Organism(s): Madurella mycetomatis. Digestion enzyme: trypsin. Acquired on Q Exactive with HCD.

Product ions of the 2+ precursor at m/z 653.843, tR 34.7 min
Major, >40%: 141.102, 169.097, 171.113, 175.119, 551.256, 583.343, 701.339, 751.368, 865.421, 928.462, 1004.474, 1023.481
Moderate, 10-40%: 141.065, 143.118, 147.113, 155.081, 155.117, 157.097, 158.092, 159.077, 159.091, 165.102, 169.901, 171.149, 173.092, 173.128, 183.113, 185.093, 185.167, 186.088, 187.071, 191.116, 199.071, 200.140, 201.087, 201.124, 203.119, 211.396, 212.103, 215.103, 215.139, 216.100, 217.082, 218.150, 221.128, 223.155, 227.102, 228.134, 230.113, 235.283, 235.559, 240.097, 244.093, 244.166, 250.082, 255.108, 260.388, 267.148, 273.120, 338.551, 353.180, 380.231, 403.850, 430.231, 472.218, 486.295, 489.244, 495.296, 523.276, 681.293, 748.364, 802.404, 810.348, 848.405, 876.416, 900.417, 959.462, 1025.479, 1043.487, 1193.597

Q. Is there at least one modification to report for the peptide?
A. No.

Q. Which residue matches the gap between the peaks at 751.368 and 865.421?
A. The difference is 114.053, which corresponds to asparagine (N), residue mass 114.043.

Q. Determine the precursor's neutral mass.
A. 1305.671 Da, which is the difference m/z − 1.00728 multiplied by 2.

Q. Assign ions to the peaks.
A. y1+ +R at 175.119; y4+ +NAE at 489.244; y6+ +VY at 751.368; y7+ +N at 865.421; y9+ +GT at 1023.481; y11+ +GL at 1193.597; b2+ +LG at 171.113; y1-NH3+ at 158.092; y4-NH3+ at 472.218; y7-NH3+ at 848.405; a2+ at 143.118; internal GLG at 228.134; internal GTN-H2O at 255.108; internal GTN at 273.120

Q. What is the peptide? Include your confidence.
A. LGLGTNVYNAER
Chance of being right: 0.99

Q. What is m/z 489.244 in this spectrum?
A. That's y4+ at m/z 489.244, in other words the last 4 residues (NAER), charge 1+.